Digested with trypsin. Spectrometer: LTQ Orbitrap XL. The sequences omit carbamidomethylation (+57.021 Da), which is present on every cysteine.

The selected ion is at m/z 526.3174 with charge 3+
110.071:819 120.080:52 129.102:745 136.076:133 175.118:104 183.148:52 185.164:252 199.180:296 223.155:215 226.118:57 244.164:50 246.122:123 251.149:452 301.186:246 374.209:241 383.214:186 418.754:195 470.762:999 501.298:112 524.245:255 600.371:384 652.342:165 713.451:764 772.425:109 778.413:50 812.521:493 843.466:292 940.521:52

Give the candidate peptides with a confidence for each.
HLSADKLVIVTVGPK
Confidence in the match: 99%

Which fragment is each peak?
m/z 110.07: imm(H)
m/z 129.10: y1-H2O+
m/z 223.16: a2+
m/z 244.16: y2+
m/z 251.15: b2+
m/z 301.19: y3+
m/z 374.21: b7-H2O++
m/z 383.21: b7++
m/z 501.30: y5+
m/z 524.25: b5+
m/z 600.37: y6+
m/z 652.34: b6+
m/z 713.45: y7+
m/z 812.52: y8+

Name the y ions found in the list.
y2, y3, y5, y6, y7 and y8.